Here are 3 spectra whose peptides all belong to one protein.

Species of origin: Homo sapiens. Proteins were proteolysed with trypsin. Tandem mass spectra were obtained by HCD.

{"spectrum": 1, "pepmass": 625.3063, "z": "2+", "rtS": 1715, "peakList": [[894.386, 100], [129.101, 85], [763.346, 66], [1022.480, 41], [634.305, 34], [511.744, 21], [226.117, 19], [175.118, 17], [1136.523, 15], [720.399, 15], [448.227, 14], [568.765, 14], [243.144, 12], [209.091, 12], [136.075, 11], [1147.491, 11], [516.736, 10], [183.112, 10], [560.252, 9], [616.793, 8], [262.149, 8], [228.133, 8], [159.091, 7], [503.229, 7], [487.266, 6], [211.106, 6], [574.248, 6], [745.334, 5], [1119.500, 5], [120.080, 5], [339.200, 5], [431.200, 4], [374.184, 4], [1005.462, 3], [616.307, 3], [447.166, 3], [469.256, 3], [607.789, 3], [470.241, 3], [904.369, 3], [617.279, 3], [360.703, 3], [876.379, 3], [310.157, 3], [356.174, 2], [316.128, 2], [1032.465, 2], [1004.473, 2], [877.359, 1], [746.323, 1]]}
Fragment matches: y1 +R at 175.118; y2 +S at 262.149; y3 +W at 448.227; y4 +W at 634.305; y5 +E at 763.346; y6 +M at 894.386; y7 +K at 1022.480; y7++ at 511.744; y8 +N at 1136.523; y8++ at 568.765; b2 +IN at 228.133; b4 +KM at 487.266; b5 +E at 616.307; y3-NH3 at 431.200; y4-NH3 at 617.279; y5-H2O at 745.334; y5-NH3 at 746.323; y6-H2O at 876.379; y6-NH3 at 877.359; y7-H2O at 1004.473; y7-NH3 at 1005.462; y7-NH3++ at 503.229; y8-NH3 at 1119.500; y8-NH3++ at 560.252; b2-NH3 at 211.106; b3-NH3 at 339.200; b4-H2O at 469.256; b4-NH3 at 470.241; parent-NH3++ at 616.793; internal NK at 243.144; internal EW at 316.128; internal NKM at 374.184; internal MEW at 447.166; imm W at 159.091
Sequences that fit:
1. INKMEWWSR, 0.99

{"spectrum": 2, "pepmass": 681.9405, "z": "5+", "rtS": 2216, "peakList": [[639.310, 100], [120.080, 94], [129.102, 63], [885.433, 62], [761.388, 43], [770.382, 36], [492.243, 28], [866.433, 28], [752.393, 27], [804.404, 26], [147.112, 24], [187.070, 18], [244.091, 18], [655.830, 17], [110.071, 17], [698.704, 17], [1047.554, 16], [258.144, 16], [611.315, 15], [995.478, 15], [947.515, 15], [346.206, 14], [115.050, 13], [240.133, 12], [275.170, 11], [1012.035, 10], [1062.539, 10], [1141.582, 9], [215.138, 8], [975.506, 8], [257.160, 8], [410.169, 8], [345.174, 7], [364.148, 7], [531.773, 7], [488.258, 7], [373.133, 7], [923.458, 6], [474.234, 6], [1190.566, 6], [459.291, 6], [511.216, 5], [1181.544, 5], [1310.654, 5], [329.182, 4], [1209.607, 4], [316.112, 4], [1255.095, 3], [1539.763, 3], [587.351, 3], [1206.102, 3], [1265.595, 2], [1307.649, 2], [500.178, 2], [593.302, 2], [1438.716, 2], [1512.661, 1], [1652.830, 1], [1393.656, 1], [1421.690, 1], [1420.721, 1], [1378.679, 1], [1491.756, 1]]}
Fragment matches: y1 +K at 147.112; y2 +Q at 275.170; y3 +A at 346.206; y4 +L at 459.291; y5 +Q at 587.351; y8 +HHN at 975.506; y8++ at 488.258; y9 +S at 1062.539; y9++ at 531.773; y10 +F at 1209.607; y11 +T at 1310.654; y11++ at 655.830; y12 +Q at 1438.716; y13 +T at 1539.763; y13++ at 770.382; y14 +I at 1652.830; y16++ +KL at 947.515; y17++ +E at 1012.035; y18++ +A at 1047.554; y18+++ at 698.704; y20++ +GM at 1141.582; y20+++ at 761.388; y21++ +E at 1206.102; y21+++ at 804.404; y24+++ +GGE at 885.433; b3 +KTD at 345.174; b4 +F at 492.243; b5 +F at 639.310; b6 +I at 752.393; b8 +GG at 866.433; b9 +E at 995.478; b11 +EG at 1181.544; b14 +MAE at 1512.661; y1-H2O at 129.102; y2-H2O at 257.160; y2-NH3 at 258.144; y3-NH3 at 329.182; y12-NH3 at 1421.690; b4-H2O at 474.234; a5 at 611.315; internal GG at 115.050; internal GE at 187.070; internal IT at 215.138; internal GGE at 244.091; internal GEE at 316.112; internal TDF at 364.148; internal GGEE at 373.133; internal DFF at 410.169; internal TDFF at 511.216; imm H at 110.071; imm F at 120.080
Sequences that fit:
1. KTDFFIGGEEGMAEKLITQTFSHHNQLAQK, 0.99

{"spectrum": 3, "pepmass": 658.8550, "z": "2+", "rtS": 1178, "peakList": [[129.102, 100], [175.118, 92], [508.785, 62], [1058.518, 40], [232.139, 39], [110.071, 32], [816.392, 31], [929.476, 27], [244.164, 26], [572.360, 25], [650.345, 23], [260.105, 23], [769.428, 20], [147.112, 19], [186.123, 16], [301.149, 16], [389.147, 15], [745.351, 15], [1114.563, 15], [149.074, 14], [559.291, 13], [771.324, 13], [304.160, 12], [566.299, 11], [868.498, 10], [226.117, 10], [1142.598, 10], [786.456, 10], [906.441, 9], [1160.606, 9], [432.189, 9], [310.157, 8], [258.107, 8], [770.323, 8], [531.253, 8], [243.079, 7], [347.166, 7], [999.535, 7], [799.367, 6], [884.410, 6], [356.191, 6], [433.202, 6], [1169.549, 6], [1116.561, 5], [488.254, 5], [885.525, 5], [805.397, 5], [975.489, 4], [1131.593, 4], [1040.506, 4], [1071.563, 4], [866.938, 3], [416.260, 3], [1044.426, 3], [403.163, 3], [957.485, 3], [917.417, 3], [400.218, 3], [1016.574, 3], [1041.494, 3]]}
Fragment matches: y1 +R at 175.118; y4 +IQR at 572.360; y6 +VD at 786.456; y7 +V at 885.525; y8 +M at 1016.574; y8++ at 508.785; y9 +D at 1131.593; y9++ at 566.299; b2 +GK at 186.123; b3 +D at 301.149; b4 +M at 432.189; b5 +V at 531.253; b7 +VD at 745.351; b10 +IQR at 1142.598; y6-NH3 at 769.428; y7-NH3 at 868.498; y8-NH3 at 999.535; y9-NH3 at 1114.563; parent-NH3++ at 650.345
Sequences that fit:
1. GKDMVVDIQRR, 0.99

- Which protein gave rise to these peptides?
  Nuclear migration protein nudC (NUDC, Q9Y266).

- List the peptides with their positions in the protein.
  KTDFFIGGEEGMAEKLITQTFSHHNQLAQK (39-68), GKDMVVDIQRR (195-205), INKMEWWSR (248-256).

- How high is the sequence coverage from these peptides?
  Out of 331 residues, 50; that is 15%.